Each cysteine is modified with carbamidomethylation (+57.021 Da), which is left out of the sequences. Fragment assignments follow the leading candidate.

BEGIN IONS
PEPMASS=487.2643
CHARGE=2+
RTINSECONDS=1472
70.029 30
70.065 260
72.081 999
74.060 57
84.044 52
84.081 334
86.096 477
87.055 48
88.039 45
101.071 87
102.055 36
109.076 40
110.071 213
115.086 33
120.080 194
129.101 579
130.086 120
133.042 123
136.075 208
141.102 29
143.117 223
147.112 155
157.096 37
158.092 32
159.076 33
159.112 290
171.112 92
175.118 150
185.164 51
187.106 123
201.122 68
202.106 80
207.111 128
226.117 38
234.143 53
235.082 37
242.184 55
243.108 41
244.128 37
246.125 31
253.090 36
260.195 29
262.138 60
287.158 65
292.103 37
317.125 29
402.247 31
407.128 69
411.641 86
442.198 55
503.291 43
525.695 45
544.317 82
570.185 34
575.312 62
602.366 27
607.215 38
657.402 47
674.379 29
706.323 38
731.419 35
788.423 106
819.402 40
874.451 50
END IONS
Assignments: 175.118 y_1 +R | 544.317 y_4 +QQL | 657.402 y_5 +I | 874.451 y_7 +GC | 157.096 b_2 +VG | 317.125 b_3 +C | 158.092 y_1-NH3 | 129.101 a_2 | 72.081 V immonium | 84.044 Q-NH3 immonium | 86.096 L/I immonium | 101.071 Q immonium | 133.042 C(cam) immonium
Top candidate: VGCIQQLR
Conf.: weak, 60%
Other contenders: something else (weak, 40%)

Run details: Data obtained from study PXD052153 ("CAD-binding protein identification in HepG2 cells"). Material from Homo sapiens was analysed. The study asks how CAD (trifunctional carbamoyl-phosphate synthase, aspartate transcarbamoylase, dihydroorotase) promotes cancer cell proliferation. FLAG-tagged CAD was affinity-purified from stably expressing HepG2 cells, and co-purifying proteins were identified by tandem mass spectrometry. Experimental condition: strain: HepG2; material: cell lysate; genotype: stable expression of FLAG-tagged CAD; treatment: pull-down with bait FLAG-CAD; extract: anti-FLAG M2 affinity purification, on-bead tryptic digest. The peptides come from proteins digested with trypsin. The instrument was Q Exactive, and the fragmentation method was HCD.